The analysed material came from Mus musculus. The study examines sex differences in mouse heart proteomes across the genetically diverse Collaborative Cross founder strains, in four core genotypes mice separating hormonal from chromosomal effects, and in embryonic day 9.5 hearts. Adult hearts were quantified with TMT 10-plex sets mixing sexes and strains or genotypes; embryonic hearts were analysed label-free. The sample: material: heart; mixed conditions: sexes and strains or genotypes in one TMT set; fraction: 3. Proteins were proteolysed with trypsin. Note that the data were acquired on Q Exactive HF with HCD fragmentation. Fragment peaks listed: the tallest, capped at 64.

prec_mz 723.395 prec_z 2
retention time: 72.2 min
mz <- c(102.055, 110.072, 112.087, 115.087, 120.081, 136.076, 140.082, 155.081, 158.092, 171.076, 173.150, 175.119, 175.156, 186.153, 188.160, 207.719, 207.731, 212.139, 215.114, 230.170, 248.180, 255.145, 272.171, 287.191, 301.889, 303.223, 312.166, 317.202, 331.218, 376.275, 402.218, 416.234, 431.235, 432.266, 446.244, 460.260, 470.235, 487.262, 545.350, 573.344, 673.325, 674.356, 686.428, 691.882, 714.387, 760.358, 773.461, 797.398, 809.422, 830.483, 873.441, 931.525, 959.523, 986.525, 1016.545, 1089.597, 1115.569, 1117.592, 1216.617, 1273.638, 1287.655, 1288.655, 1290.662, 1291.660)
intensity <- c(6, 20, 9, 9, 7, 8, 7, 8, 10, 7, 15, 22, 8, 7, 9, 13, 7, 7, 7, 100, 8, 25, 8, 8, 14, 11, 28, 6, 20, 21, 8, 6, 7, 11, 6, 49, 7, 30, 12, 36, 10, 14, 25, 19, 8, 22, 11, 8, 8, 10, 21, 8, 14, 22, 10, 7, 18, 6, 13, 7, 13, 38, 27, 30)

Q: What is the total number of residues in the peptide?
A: A total of 12 residues.

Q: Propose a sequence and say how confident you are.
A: (tmt)-TELLSGEGTGPR, high

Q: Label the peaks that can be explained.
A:
- 102.06: imm. E
- 112.09: imm. R-NH3
- 155.08: internal-GP
- 158.09: y1-NH3
- 175.12: y1
- 230.17: whole tag
- 255.15: y2-NH3
- 272.17: y2
- 303.22: a1
- 312.17: y3-NH3
- 331.22: b1
- 432.27: a2
- 460.26: b2
- 470.24: y5-NH3
- 487.26: y5
- 545.35: a3
- 573.34: b3
- 673.33: y7
- 686.43: b4
- 714.39: p-H2O^2+
- 760.36: y8
- 773.46: b5
- 830.48: b6
- 873.44: y9
- 931.53: a7
- 959.52: b7
- 986.53: y10
- 1016.55: b8
- 1089.60: a9
- 1115.57: y11
- 1117.59: b9

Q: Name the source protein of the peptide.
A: Transforming, acidic coiled-coil containing protein 2 (Tacc2, E9Q8T1), residues 201 to 212.